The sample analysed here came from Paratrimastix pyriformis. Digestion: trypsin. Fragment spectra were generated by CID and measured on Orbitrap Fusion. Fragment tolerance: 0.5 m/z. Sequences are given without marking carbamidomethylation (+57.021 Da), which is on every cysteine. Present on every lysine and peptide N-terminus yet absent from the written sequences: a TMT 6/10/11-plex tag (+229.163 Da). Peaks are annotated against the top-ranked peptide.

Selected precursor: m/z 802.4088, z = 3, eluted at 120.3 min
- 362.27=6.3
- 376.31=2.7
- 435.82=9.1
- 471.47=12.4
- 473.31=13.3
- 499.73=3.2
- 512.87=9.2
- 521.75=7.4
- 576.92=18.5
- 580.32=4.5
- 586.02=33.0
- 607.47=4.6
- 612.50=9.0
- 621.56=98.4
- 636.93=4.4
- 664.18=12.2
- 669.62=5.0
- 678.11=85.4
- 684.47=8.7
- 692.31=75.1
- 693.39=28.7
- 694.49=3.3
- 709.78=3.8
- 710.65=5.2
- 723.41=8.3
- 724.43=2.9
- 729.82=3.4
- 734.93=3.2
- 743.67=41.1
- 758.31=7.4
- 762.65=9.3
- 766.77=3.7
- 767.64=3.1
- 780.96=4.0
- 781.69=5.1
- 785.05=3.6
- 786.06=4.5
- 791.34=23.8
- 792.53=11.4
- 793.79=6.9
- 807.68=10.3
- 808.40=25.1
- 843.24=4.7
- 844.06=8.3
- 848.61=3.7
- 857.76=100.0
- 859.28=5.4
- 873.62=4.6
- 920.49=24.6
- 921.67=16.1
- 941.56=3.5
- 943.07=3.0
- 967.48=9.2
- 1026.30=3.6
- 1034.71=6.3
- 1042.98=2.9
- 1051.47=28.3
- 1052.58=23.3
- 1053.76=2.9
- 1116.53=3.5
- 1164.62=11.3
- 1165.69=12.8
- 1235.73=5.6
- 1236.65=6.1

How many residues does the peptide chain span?
It has 18 residues.

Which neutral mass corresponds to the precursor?
2404.205 Da [(m/z − 1.00728) × 3].

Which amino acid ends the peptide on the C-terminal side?
Arginine, written R.

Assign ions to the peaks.
692.31 [y5], 791.34 [y6 +V], 920.49 [y7 +E], 1051.47 [y8 +M], 1164.62 [y9 +L], 1235.73 [y10 +A], 967.48 [y16 2+], 473.31 [b2 +QD], 723.41 [b4 +LH], 362.27 [b4 2+], 435.82 [b5 2+ +F], 941.56 [b6 +A], 471.47 [b6 2+], 521.75 [b7 2+ +T], 586.02 [b8 2+ +Q], 621.56 [b9 2+ +A], 678.11 [b10 2+ +L], 743.67 [b11 2+ +M], 808.40 [b12 2+ +E], 857.76 [b13 2+ +V], 1034.71 [b16 2+ +PEQ], 612.50 [b9-H2O 2+], 693.39 [y5 M+1], 724.43 [b4 M+1], 792.53 [y6 M+1], 921.67 [y7 M+1], 1052.58 [y8 M+1]

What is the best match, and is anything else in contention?
QDLHFATQALMEVPEQYR (99%)